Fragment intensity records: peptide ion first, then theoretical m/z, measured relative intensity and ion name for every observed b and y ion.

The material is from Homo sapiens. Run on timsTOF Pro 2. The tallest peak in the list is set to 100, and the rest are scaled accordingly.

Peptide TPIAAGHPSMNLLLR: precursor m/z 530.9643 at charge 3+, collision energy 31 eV
> 288.203[33] [y(2)]
> 312.192[30] [b(3)]
> 401.287[31] [y(3)]
> 472.273[100] [y(8)²⁺]
> 482.239[37] [b(10)²⁺]
> 511.287[33] [b(6)]
> 514.371[20] [y(4)]
> 540.803[32] [y(9)²⁺]
> 569.313[29] [y(10)²⁺]
> 604.832[35] [y(11)²⁺]
> 628.414[33] [y(5)]
> 640.351[67] [y(12)²⁺]
> 648.346[21] [b(7)]
> 696.893[26] [y(13)²⁺]
> 745.419[22] [y(14)²⁺]
> 759.455[45] [y(6)]
> 846.487[15] [y(7)]
> 943.539[32] [y(8)]
> 1208.657[26] [y(11)]
> 1392.778[12] [y(13)]

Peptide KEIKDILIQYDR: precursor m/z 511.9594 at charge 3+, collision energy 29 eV
> 258.145[21] [b(2)]
> 290.146[11] [y(2)]
> 364.221[26] [b(6)²⁺]
> 371.229[23] [b(3)]
> 420.763[20] [b(7)²⁺]
> 453.209[54] [y(3)]
> 477.305[40] [b(8)²⁺]
> 499.324[25] [b(4)]
> 581.268[100] [y(4)]
> 582.325[18] [y(9)²⁺]
> 614.351[38] [b(5)]
> 638.867[27] [y(10)²⁺]
> 694.352[37] [y(5)]
> 703.388[45] [y(11)²⁺]
> 727.435[52] [b(6)]
> 807.436[39] [y(6)]
> 840.519[48] [b(7)]
> 920.520[2] [y(7)]
> 953.603[20] [b(8)]
> 1035.547[25] [y(8)]
> 1163.642[13] [y(9)]

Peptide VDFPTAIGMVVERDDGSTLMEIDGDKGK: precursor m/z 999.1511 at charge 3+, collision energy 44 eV
> 362.171[54] [b(3)]
> 504.278[54] [y(5)]
> 560.271[44] [b(5)]
> 631.309[36] [b(6)]
> 733.346[42] [y(14)²⁺]
> 744.393[65] [b(7)]
> 801.414[18] [b(8)]
> 861.431[60] [y(8)]
> 982.965[95] [y(18)²⁺]
> 992.472[43] [y(9)]
> 1002.491[10] [b(19)²⁺]
> 1098.020[100] [y(20)²⁺]
> 1126.530[48] [y(21)²⁺]
> 1183.072[52] [y(22)²⁺]
> 1317.641[82] [y(25)²⁺]
> 1396.660[5] [b(26)²⁺]
> 1645.789[5] [b(15)]

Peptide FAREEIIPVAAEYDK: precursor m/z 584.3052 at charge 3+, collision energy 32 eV
> 262.140[62] [y(2)]
> 554.246[62] [y(4)]
> 633.299[68] [b(5)]
> 696.320[70] [y(6)]
> 745.388[40] [b(13)²⁺]
> 746.383[100] [b(6)]
> 766.901[70] [y(13)²⁺]
> 795.388[50] [y(7)]
> 859.467[72] [b(7)]
> 892.441[56] [y(8)]
> 1055.588[50] [b(9)]

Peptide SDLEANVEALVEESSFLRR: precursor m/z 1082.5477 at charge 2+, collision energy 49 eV
> 445.193[37] [b(4)]
> 516.230[84] [b(5)]
> 630.273[100] [b(6)]
> 729.341[90] [b(7)]
> 894.479[53] [y(7)]
> 929.421[55] [b(9)]
> 1042.505[98] [b(10)]
> 1122.590[47] [y(9)]
> 1141.573[78] [b(11)]
> 1306.711[42] [y(11)]
> 1435.754[53] [y(12)]

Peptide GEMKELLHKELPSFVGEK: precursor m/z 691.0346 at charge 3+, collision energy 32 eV
> 382.203[88] [y(7)²⁺]
> 432.245[46] [y(4)]
> 533.789[100] [b(9)²⁺]
> 567.314[44] [y(10)²⁺]
> 575.249[28] [b(5)]
> 579.314[33] [y(5)]
> 598.311[31] [b(10)²⁺]
> 635.843[59] [y(11)²⁺]
> 654.853[69] [b(11)²⁺]
> 666.346[70] [y(6)]
> 692.385[64] [y(12)²⁺]
> 763.398[96] [y(7)]
> 801.417[26] [b(7)]
> 869.963[61] [b(15)²⁺]
> 876.483[31] [y(8)]
> 877.496[62] [y(15)²⁺]
> 938.476[40] [b(8)]
> 943.016[4] [y(16)²⁺]
> 962.995[33] [b(17)²⁺]
> 1005.525[44] [y(9)]
> 1007.538[59] [y(17)²⁺]
> 1133.620[50] [y(10)]
> 1195.614[43] [b(10)]

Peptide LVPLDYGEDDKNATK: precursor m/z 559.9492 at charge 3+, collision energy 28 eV
> 338.685[57] [y(6)²⁺]
> 433.241[43] [y(4)]
> 489.230[54] [y(9)²⁺]
> 628.276[89] [y(11)²⁺]
> 676.362[23] [y(6)]
> 684.818[38] [y(12)²⁺]
> 733.344[100] [y(13)²⁺]
> 920.432[48] [y(8)]
> 977.453[31] [y(9)]
> 1140.517[28] [y(10)]
> 1255.544[33] [y(11)]

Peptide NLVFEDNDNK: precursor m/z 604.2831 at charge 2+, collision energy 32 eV
> 228.134[49] [b(2)]
> 261.156[57] [y(2)]
> 327.203[45] [b(3)]
> 474.271[50] [b(4)]
> 490.226[63] [y(4)]
> 603.314[48] [b(5)]
> 605.253[49] [y(5)]
> 734.295[49] [y(6)]
> 881.364[100] [y(7)]
> 947.411[31] [b(8)]
> 980.432[43] [y(8)]

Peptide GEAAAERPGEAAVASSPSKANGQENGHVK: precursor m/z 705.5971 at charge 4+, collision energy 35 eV
> 258.108[63] [b(3)]
> 329.146[80] [b(4)]
> 400.183[58] [b(5)]
> 520.244[66] [b(11)²⁺]
> 555.762[59] [b(12)²⁺]
> 605.297[67] [b(13)²⁺]
> 640.815[80] [b(14)²⁺]
> 683.347[79] [y(6)]
> 684.331[76] [b(15)²⁺]
> 726.863[80] [y(14)²⁺]
> 770.379[55] [y(15)²⁺]
> 782.379[100] [b(8)]
> 805.898[58] [y(16)²⁺]
> 968.443[49] [b(10)]
> 1039.480[43] [b(11)]
> 1053.507[49] [y(10)]
> 1110.517[17] [b(12)]
> 1209.586[49] [b(13)]
> 1281.636[42] [y(26)²⁺]